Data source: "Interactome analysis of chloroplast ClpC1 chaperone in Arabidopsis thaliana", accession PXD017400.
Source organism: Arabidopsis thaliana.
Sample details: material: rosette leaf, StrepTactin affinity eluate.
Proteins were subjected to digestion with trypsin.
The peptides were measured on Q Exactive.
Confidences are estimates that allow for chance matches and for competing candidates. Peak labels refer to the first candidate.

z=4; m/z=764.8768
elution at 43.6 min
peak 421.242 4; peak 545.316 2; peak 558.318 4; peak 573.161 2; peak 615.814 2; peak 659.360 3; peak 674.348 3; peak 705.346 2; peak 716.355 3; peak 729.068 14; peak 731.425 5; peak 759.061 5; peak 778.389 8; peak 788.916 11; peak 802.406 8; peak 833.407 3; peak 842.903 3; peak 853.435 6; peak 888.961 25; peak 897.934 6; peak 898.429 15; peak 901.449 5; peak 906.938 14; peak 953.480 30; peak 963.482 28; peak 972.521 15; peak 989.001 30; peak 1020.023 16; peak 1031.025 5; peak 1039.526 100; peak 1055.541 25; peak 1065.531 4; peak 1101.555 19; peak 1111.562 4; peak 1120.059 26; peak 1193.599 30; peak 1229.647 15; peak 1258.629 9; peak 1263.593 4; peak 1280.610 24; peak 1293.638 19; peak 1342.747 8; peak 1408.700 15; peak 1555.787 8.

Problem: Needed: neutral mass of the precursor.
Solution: The m/z less the proton mass (1.00728), all multiplied by 4, is 3055.478 Da.

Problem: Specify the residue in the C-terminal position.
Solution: Arginine (R)

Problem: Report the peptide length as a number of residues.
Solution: 25 residues long.

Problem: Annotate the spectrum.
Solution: 558.318 y4 | 659.360 y5 | 778.389 y12^2 | 842.903 y13^2 | 888.961 b15^2 | 897.934 y14-H2O^2 | 898.429 y14-NH3^2 | 906.938 y14^2 | 963.482 y15^2 | 1020.023 y16^2 | 1055.541 y17^2 | 1111.562 y18-NH3^2 | 1120.059 y18^2 | 1193.599 y19^2 | 1263.593 y10-NH3 | 1280.610 y10 | 1293.638 y21^2 | 1408.700 y11 | 1555.787 y12

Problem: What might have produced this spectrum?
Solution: {"NLNEAEFEALLQEFKTDYNQTHFVR": "99%"}
Apparently also in the isolation window: TLTAEAESFLKEGIQEQLER, charge 3, m/z 764.73; its peaks: 674.348 y5 | 802.406 y6 | 1101.555 y9 | 1229.647 y10